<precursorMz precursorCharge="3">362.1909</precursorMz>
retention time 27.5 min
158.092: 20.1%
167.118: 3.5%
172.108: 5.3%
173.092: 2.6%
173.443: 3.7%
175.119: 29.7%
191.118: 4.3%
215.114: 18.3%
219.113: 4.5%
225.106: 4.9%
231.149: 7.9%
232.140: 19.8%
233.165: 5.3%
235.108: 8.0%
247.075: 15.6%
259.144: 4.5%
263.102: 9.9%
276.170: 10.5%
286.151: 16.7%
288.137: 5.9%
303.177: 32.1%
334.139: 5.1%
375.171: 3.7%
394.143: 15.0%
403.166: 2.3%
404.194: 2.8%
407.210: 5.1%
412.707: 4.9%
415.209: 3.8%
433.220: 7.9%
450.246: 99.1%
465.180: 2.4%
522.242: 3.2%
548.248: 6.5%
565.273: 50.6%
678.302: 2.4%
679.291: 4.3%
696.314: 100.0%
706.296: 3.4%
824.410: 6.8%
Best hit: IFKMDFAGR, 99%
Explained intensity: 91% | Bonds covered: 7 of 8 | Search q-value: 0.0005 | From protein: Polyribonucleotide nucleotidyltransferase (pnp, Q18BI4) | Species: Clostridioides difficile | Precursor neutral mass: 1083.551 Da
Assigned peaks:
158.092: 20.1% "y1-NH3+"
167.118: 3.5% "?"
172.108: 5.3% "?"
173.092: 2.6% "?"
173.443: 3.7% "?"
175.119: 29.7% "y1+"
191.118: 4.3% "int. FA-CO"
215.114: 18.3% "y2-NH3+"
219.113: 4.5% "int. FA"
225.106: 4.9% "?"
231.149: 7.9% "?"
232.140: 19.8% "y2+"
233.165: 5.3% "a2+"
235.108: 8.0% "int. DF-CO"
247.075: 15.6% "int. MD"
259.144: 4.5% "?"
263.102: 9.9% "int. DF"
276.170: 10.5% "int. FK"
286.151: 16.7% "y3-NH3+"
288.137: 5.9% "?"
303.177: 32.1% "y3+"
334.139: 5.1% "int. DFA"
375.171: 3.7% "int. KMD"
394.143: 15.0% "int. MDF"
403.166: 2.3% "?"
404.194: 2.8% "y7-NH3++"
407.210: 5.1% "int. FKM"
412.707: 4.9% "y7++"
415.209: 3.8% "?"
433.220: 7.9% "y4-NH3+"
450.246: 99.1% "y4+"
465.180: 2.4% "int. MDFA"
522.242: 3.2% "int. FKMD"
548.248: 6.5% "y5-NH3+"
565.273: 50.6% "y5+"
678.302: 2.4% "y6-H2O+"
679.291: 4.3% "y6-NH3+"
696.314: 100.0% "y6+"
706.296: 3.4% "?"
824.410: 6.8% "y7+"

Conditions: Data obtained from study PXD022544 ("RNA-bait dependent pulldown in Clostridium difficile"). The sample was obtained from Clostridioides difficile 630. Experimental condition: strain: 630; material: cell lysate; extract: RNA-bait pull-down eluate (streptavidin beads). Peptides were produced with trypsin as the protease. Instrument = Orbitrap Fusion; fragmentation = HCD.